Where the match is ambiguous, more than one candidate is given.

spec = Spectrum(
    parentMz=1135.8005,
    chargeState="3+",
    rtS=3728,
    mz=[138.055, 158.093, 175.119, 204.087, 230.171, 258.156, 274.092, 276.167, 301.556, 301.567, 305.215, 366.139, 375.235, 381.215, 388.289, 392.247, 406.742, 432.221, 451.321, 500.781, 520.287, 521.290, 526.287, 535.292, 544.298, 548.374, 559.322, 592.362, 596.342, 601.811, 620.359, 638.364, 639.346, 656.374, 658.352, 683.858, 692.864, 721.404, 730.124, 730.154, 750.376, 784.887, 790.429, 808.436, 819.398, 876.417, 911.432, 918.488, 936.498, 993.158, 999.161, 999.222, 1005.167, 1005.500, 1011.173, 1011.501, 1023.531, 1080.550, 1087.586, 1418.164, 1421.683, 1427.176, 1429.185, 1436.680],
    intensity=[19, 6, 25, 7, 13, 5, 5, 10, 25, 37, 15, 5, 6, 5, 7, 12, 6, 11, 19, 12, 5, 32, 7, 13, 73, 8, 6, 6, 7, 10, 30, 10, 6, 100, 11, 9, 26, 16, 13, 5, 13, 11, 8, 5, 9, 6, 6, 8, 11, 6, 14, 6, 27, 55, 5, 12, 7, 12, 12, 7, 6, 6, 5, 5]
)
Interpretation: [TMTpro]-SEVTSQSGLS[Phospho]NS[Phospho]S[Phospho]DS[Phospho]LDSSTRPPSVTR (90%)
Mods: a TMTpro tag on the N-terminus, phosphorylation on S10, phosphorylation on S12, phosphorylation on S13 and phosphorylation on S15
Formula: C118[13C]7H214N36[15N]2O64P4
Theoretical neutral mass: 3404.3785 Da
Error: +0.3 ppm
Backbone bonds with an ion: 18 of 26
Protein's organism: Mus musculus
Peaks accounted for: y(1)-17 = 158.093, y(1) = 175.119, y(2)-18 = 258.156, y(2) = 276.167, cleaved tag = 305.215, y(3) = 375.235, int(PPSV) = 381.215, b(1) = 392.247, y(7)^2 = 406.742, int(SSTR) = 432.221, y(9)^2 = 500.781, b(2) = 521.290, y(10)-18^2 = 535.292, y(10)^2 = 544.298, y(5) = 559.322, a(3) = 592.362, y(11)^2 = 601.811, b(3) = 620.359, y(6)-18 = 638.364, y(6)-17 = 639.346, y(6) = 656.374, y(12)^2 = 658.352, y(13)-98^2 = 692.864, b(4) = 721.404, y(14)-98^2 = 750.376, b(5)-18 = 790.429, b(5) = 808.436, b(6)-18 = 918.488, b(6) = 936.498, b(7) = 1023.531, b(8) = 1080.550, y(10) = 1087.586

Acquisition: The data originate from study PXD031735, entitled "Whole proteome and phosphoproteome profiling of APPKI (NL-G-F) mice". Organism of origin: Mus musculus. Recorded for this sample: material: brain. Proteolysis was carried out with trypsin. Data were collected with HCD fragmentation on Q Exactive HF.